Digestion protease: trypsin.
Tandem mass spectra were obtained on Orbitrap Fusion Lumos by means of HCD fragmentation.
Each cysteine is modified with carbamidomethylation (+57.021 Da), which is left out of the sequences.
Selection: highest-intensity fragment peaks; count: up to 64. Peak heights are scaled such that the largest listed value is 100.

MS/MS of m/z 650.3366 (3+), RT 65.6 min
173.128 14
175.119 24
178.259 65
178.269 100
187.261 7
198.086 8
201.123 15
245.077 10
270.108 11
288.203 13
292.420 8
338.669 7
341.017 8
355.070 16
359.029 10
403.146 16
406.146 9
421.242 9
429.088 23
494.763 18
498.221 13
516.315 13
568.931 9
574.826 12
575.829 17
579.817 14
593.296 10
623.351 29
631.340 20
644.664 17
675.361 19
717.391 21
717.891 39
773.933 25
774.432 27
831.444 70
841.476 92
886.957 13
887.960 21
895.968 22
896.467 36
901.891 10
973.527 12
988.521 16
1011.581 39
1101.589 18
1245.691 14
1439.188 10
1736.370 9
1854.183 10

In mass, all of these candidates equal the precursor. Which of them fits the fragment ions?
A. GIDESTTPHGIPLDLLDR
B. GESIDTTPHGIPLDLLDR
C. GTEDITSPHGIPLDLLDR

C; GTEDITSPHGIPLDLLDR.

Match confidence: 99%
Fragment assignments: y1 +R 175.12; y4 +LLD 516.32; y5 +D 631.34; y7 +PL 841.48; y7 2+ 421.24; y9 +GI 1011.58; y10 2+ +H 574.83; y11 +P 1245.69; y11 2+ 623.35; y13 2+ +TS 717.39; y14 2+ +I 773.93; y15 2+ +D 831.44; y16 2+ +E 895.97; b4 403.15; b10 2+ 498.22; y16-H2O 2+ 886.96; b3-H2O 270.11; parent-NH3 3+ 644.66; int ED 245.08; y14 2+ 13C 774.43; y16 2+ 13C 896.47